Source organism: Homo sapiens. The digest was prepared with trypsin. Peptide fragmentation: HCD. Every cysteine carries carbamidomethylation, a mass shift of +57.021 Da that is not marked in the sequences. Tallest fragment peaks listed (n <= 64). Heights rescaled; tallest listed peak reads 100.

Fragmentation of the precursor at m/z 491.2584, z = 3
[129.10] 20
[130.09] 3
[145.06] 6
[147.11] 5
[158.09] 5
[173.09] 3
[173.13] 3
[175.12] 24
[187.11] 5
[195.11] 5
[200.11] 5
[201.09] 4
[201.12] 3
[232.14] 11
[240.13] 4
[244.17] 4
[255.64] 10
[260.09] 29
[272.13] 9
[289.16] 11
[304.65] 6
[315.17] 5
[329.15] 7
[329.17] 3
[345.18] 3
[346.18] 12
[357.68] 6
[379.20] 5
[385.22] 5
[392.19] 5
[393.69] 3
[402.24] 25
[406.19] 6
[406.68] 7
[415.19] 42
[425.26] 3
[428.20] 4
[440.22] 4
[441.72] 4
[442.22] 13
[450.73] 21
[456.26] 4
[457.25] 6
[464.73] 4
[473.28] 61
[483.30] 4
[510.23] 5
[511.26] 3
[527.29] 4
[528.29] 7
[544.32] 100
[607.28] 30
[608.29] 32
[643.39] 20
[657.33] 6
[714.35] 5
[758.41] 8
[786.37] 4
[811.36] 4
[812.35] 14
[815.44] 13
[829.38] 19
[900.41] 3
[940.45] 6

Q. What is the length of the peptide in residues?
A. Length: 13 residues.

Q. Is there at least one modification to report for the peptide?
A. Yes. On the peptide: carbamylation on the N-terminus.

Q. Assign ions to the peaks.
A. 175.12 [y1 +R], 289.16 [y2 +N], 402.24 [y3 +L], 473.28 [y4 +A], 544.32 [y5 +A], 643.39 [y6 +V], 758.41 [y7 +D], 815.44 [y8 +G], 200.11 [b1 +[+43.0058]-R], 329.15 [b2 +E], 457.25 [b3 +K], 528.29 [b4 +A], 657.33 [b5 +E], 329.17 [b5^2], 714.35 [b6 +G], 357.68 [b6^2], 829.38 [b7 +D], 415.19 [b7^2], 464.73 [b8^2 +V], 158.09 [y1-17], 272.13 [y2-17], 385.22 [y3-17], 456.26 [y4-17], 527.29 [y5-17], 440.22 [b3-17], 511.26 [b4-17], 255.64 [b4-18^2], 812.35 [b7-17], 406.19 [b7-18^2], 406.68 [b7-17^2], 173.09 [internal AE-28], 201.09 [internal AE]

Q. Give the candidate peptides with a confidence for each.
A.
1. [+43.0058]-REKAEGDVAALNR [99%]

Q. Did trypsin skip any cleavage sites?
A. Total missed: 2 (after R1 and K3).

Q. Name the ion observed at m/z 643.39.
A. The peak at m/z 643.39 is assigned to y6, which represents the last 6 residues (VAALNR), charge 1+.

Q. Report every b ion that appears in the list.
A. b1, b2, b3, b4, b5, b6, b7 and b8.